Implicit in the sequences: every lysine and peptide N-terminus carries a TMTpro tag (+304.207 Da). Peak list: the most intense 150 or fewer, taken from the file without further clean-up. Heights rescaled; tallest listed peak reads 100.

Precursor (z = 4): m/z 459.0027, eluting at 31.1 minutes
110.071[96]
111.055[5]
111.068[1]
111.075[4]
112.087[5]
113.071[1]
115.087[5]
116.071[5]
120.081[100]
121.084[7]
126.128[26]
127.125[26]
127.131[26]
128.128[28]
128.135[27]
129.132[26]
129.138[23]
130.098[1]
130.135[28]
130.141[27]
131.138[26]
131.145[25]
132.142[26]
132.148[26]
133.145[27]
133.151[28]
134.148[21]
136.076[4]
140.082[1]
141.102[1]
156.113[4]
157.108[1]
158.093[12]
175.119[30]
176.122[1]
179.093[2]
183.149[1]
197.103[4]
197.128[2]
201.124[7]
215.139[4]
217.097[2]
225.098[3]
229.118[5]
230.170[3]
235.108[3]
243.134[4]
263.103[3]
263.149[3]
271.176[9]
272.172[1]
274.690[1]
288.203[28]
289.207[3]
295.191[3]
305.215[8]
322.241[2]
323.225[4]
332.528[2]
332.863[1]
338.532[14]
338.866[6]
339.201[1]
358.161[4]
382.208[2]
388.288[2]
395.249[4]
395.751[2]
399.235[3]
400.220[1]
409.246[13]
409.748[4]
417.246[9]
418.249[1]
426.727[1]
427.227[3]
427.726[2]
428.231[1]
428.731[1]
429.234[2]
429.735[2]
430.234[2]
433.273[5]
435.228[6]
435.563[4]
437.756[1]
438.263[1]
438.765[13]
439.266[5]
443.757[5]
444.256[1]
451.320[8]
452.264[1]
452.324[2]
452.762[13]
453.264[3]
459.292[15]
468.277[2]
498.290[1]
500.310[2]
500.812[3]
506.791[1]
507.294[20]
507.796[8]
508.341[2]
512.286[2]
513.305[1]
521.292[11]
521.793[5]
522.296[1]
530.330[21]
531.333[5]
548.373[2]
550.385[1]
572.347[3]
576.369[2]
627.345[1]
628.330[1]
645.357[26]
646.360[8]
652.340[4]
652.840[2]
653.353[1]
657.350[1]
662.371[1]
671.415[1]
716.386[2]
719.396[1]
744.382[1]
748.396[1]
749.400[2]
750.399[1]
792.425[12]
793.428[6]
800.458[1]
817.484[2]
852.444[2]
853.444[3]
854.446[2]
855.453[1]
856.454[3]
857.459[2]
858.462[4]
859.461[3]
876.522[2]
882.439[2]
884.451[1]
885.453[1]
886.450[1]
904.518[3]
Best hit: QRVESHFDLELR, probability 99%
Modifications: only the fixed ones
Monoisotopic mass: 1831.9865 Da
Precursor mass error: -2.6 ppm
Explained intensity: 81%
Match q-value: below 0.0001
Labelled peaks: 120.081 immonium F | 110.071 immonium H | 175.119 y1 | 288.203 y2 | 128.128 reporter ion | 130.135 reporter ion | 133.151 reporter ion | 130.141 reporter ion | 133.145 reporter ion | 128.135 reporter ion | 127.125 reporter ion | 131.138 reporter ion | 129.132 reporter ion | 126.128 reporter ion | 645.357 y5 | 127.131 reporter ion | 132.148 reporter ion | 132.142 reporter ion | 131.145 reporter ion | 129.138 reporter ion | 530.330 y4 | 134.148 reporter ion | 452.762 b5 2+ | 409.246 b4 2+ | 158.093 y1-NH3 | 792.425 y6 | 521.292 b6 2+ | 417.246 y3 | 271.176 y2-NH3 | 646.360 y5 M+1 | 305.215 intact tag | 121.084 immonium F M+1 | 201.124 internal VE-CO | 793.428 y6 M+1 | 435.228 b8 3+ | 112.087 immonium R-NH3 | 531.333 y4 M+1 | 443.757 b5-H2O 2+ | 229.118 internal VE | 521.793 b6 2+ M+1 | 433.273 b1 | 111.075 immonium H M+1 | 358.161 internal DLE | 215.139 internal LE-CO | 197.103 internal SH-CO | 243.134 internal LE | 652.340 b8 2+ | 435.563 b8 3+ M+1 | 409.748 b4 2+ M+1 | 263.103 internal FD | 295.191 b2 2+ | 453.264 b5 2+ M+1 | 289.207 y2 M+1 | 904.518 b5 | 225.098 internal SH | 572.347 b2-NH3 | 235.108 internal FD-CO | 399.235 y3-H2O | 652.840 b8 2+ M+1 | 512.286 b6-H2O 2+ | 817.484 b4 | 876.522 a5 | 418.249 y3 M+1 | 176.122 y1 M+1 | 157.108 y1-H2O | 400.220 y3-NH3 | 628.330 y5-NH3 | 444.256 b5-H2O 2+ M+1 | 522.296 b6 2+ M+2 | 671.415 b3-NH3 | 627.345 y5-H2O | 513.305 y4-NH3 | 800.458 b4-NH3

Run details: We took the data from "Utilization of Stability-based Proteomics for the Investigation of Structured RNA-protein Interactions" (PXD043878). Organism(s): Homo sapiens. For digestion, trypsin was used. Setup: Orbitrap Exploris 480, HCD.